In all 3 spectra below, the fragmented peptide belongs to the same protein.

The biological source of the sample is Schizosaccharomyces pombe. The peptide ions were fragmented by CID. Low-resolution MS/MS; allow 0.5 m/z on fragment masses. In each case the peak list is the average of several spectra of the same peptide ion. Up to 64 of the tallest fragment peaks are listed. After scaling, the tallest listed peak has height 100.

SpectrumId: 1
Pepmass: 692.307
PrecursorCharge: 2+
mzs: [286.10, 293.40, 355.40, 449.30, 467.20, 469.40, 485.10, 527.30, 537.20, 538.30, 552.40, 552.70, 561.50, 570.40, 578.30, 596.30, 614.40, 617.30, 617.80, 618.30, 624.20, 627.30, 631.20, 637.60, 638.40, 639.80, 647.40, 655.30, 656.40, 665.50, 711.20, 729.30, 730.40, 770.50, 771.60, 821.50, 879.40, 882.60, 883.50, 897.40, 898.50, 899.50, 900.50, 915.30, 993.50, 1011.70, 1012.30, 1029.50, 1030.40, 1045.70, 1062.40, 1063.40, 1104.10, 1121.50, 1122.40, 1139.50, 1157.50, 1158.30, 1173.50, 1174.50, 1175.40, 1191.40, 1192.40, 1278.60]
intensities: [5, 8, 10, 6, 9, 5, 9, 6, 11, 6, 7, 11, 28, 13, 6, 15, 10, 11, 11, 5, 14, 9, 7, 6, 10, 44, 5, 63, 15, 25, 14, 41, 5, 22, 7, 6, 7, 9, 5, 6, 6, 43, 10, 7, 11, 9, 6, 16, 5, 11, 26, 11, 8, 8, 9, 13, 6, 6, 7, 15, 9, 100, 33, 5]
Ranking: {"ILQNWDEYESS": "99%"}
Annotated peaks: b3 (355.40); y4-H2O (467.20); b4 (469.40); y4 (485.10); y5-H2O (596.30); y5 (614.40); b5-NH3 (638.40); b5 (655.30); b5 isotope (656.40); y6-H2O (711.20); y6 (729.30); y6 isotope (730.40); b6 (770.50); b6 isotope (771.60); y7-H2O (897.40); b7 (899.50); b7 isotope (900.50); y7 (915.30); y8-NH3 (1012.30); y8 (1029.50); y8 isotope (1030.40); b8 (1062.40); b8 isotope (1063.40); y9-H2O (1139.50); y9 (1157.50); b9-H2O (1173.50); b9-NH3 (1174.50); b9-NH3 isotope (1175.40); b9 (1191.40); b9 isotope (1192.40); b10 (1278.60)

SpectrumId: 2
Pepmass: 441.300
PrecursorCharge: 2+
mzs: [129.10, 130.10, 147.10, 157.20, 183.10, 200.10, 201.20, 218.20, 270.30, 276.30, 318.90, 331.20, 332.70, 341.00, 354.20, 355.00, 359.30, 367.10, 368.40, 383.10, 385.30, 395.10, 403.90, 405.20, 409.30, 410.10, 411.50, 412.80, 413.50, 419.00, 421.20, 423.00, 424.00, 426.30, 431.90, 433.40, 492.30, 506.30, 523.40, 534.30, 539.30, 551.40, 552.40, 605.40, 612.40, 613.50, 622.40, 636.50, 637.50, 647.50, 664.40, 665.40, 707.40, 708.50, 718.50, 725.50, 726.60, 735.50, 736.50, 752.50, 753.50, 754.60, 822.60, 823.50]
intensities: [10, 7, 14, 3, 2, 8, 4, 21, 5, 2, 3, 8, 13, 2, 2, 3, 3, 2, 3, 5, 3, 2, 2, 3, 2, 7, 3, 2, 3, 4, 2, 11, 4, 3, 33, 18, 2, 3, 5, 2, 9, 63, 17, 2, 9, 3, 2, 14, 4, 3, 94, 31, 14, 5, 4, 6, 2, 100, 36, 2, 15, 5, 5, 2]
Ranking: {"RLPALLAK": "99%"}
Annotated peaks: a1 or y1-H2O (129.10); y1 (147.10); y2-H2O (200.10); y2 (218.20); b2 (270.30); y3 (331.20); b6^2+ (332.70); b4-NH3 (421.20); y4-H2O (426.30); precursor-H2O^2+ (431.90); a5 (523.40); b5-NH3 (534.30); b5 (551.40); b5 isotope (552.40); y6 (612.40); y6 isotope (613.50); a6 (636.50); b6-NH3 (647.50); b6 (664.40); b6 isotope (665.40); a7 or y7-H2O (707.40); b7-NH3 (718.50); y7 (725.50); y7 isotope (726.60); b7 (735.50); b7 isotope (736.50)

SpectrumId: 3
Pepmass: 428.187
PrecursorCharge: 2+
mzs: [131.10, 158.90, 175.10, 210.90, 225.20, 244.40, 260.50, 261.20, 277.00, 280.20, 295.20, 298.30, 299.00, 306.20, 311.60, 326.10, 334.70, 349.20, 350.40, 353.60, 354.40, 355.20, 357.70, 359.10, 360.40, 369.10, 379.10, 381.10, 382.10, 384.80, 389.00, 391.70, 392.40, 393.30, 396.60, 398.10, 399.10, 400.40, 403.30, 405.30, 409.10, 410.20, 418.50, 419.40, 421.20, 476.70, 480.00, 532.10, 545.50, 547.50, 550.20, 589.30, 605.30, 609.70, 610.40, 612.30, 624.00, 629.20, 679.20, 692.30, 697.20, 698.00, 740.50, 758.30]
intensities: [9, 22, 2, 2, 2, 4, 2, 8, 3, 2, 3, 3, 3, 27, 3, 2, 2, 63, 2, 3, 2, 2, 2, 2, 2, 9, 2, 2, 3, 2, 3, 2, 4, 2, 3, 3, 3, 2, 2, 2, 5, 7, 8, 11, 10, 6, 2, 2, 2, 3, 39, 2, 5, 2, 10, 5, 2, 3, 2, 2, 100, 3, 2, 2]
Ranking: {"SAFEDMR": "99%"}
Annotated peaks: a2 (131.10); b2 (158.90); y2 or b3 (306.20); y5^2+ (349.20); precursor-H2O^2+ (419.40); y3 (421.20); y4 (550.20); y5 (697.20)

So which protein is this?
Fatty acid synthase subunit beta (fas1, Q9UUG0).